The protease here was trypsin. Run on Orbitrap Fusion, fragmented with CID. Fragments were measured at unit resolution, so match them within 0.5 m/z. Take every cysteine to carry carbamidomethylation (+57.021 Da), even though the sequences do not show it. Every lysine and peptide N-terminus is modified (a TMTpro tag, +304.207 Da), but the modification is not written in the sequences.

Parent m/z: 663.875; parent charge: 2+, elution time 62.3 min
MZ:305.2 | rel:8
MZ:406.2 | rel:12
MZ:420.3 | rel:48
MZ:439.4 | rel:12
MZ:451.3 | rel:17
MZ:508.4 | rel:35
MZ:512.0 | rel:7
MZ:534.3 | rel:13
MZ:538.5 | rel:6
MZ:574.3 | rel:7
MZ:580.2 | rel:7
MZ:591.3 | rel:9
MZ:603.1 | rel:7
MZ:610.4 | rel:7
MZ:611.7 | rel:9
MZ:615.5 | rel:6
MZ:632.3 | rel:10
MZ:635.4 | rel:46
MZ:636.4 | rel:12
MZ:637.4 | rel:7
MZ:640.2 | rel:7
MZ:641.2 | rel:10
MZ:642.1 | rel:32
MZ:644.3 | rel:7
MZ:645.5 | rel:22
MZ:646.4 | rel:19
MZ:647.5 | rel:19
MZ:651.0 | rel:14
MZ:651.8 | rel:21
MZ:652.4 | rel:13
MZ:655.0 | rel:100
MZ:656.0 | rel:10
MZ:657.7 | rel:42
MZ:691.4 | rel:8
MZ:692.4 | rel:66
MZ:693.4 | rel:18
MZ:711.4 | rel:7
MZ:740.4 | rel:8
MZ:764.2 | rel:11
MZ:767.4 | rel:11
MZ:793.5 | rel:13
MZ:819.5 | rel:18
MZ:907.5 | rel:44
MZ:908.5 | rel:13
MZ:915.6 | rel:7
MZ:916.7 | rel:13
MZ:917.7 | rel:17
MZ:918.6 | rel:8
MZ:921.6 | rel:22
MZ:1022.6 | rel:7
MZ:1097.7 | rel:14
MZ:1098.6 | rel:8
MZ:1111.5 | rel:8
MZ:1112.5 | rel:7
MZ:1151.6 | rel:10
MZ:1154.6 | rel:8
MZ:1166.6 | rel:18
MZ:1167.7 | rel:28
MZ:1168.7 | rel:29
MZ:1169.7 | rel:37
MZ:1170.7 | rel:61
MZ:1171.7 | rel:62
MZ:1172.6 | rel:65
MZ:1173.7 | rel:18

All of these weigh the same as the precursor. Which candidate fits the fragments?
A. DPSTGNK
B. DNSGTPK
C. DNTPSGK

Candidate C.

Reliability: probable, 95%
Fragment matches: [(451.3, "y1"), (508.4, "y2"), (692.4, "y4"), (793.5, "y5"), (907.5, "y6"), (420.3, "b1"), (534.3, "b2"), (635.4, "b3"), (819.5, "b5"), (655.0, "prec-H2O++"), (636.4, "b3 isotope"), (693.4, "y4 isotope"), (908.5, "y6 isotope")]